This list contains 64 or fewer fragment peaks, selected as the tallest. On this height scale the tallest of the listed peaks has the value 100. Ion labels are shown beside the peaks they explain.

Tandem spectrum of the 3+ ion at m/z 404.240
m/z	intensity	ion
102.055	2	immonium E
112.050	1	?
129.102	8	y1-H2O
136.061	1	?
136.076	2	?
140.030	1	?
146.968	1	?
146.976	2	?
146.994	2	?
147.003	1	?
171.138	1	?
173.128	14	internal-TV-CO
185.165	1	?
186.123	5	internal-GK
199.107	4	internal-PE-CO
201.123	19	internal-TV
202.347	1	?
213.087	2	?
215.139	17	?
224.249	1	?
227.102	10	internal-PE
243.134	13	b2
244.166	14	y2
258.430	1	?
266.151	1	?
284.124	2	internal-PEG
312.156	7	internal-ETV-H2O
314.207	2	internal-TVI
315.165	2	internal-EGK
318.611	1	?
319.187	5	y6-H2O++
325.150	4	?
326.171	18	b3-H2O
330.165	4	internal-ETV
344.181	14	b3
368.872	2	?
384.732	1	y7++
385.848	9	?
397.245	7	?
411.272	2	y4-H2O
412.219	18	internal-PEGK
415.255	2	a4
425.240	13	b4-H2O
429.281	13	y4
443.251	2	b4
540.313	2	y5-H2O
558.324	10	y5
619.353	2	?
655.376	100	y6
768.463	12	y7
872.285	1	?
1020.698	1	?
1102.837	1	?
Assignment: LETVIPEGKPK
Confidence: 0.99
Calculated mass: 1209.6969 Da; Intensity explained: 83%; Cleavages seen: 7 of 10; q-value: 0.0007; Observed mass: 1209.698 Da; Order not fixed by the main ion series: L1-E2, G8-K9, P10-K11

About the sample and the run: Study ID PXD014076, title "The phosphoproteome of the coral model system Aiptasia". The sample originates from Exaiptasia diaphana. Experimental condition: material: whole anemones; extract: TiO2 phosphopeptide enrichment after high pH fractionation. The proteins were cleaved with trypsin. The software merged each recognised isotope cluster into one peak at charge 1.